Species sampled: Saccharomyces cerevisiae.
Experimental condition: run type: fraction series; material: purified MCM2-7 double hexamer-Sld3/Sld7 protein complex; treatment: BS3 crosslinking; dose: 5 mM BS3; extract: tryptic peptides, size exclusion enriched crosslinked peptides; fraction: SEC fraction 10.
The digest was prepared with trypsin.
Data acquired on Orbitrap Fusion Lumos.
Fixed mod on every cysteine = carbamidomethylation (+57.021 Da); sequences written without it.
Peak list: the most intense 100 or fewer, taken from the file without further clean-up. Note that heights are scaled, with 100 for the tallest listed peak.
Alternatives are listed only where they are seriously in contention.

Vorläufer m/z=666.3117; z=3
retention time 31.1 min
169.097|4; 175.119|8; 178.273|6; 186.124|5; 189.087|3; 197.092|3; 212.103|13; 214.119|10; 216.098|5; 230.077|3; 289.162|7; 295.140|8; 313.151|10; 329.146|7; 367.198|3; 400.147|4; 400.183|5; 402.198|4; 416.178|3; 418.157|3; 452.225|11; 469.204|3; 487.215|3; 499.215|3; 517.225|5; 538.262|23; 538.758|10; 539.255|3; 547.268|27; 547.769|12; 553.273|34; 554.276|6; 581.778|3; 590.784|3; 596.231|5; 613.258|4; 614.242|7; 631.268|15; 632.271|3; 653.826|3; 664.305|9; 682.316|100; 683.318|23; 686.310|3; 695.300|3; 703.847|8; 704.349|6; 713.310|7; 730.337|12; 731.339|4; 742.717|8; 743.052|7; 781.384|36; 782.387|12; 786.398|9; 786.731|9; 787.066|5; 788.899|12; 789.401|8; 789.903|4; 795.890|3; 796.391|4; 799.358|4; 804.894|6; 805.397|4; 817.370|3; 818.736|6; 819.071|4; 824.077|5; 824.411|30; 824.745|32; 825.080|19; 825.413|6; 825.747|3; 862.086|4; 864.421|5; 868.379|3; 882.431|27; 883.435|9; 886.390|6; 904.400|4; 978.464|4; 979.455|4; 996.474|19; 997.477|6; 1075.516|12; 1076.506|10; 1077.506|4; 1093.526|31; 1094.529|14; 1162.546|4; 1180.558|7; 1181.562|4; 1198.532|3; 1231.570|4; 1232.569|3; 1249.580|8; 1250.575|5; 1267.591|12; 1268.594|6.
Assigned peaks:
y1	175.119
y2	289.162
y3	452.225
y4	553.273
y5	682.316
y6	781.384
y7	882.431
y8	996.474
y9	1093.526
y9²⁺	547.268
y10	1180.558
y10²⁺	590.784
y11	1267.591
b2	214.119
b3	329.146
b4	416.178
b5	517.225
b6	631.268
b7	730.337
b8	817.370
b9	904.400
y5-H2O	664.305
y7-H2O	864.421
y8-H2O	978.464
y8-NH3	979.455
y9-H2O	1075.516
y9-NH3	1076.506
y9-H2O²⁺	538.262
y10-H2O	1162.546
y10-H2O²⁺	581.778
y11-H2O	1249.580
b2-NH3	197.092
b5-H2O	499.215
b6-H2O	613.258
b6-NH3	614.242
b7-NH3	713.310
b8-H2O	799.358
b9-H2O	886.390
b12-H2O	1198.532
a2	186.124
ST internal	189.087
PN internal	212.103
TN internal	216.098
ND internal	230.077
PNT-H2O internal	295.140
PNT internal	313.151
SPNT internal	400.183
STNV internal	402.198
NDST internal	418.157
y9²⁺ iso1	547.769
y4 iso1	554.276
b6 iso1	632.271
y5 iso1	683.318
b7 iso1	731.339
y6 iso1	782.387
y7 iso1	883.435
y8 iso1	997.477
y9-NH3 iso1	1077.506
y9 iso1	1094.529
y10 iso1	1181.562
y11-H2O iso1	1250.575
y11 iso1	1268.594
Matches:
1. VNDSTNVSSPNTVETYNR (0.99)
Mods: none
Monoisotopic mass: 1995.9134 Da
Precursor error: -0.1 ppm
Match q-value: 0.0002
Protein: DNA replication regulator SLD3 (SLD3, P53135)
Position in protein: 431-448
Protein's organism: Saccharomyces cerevisiae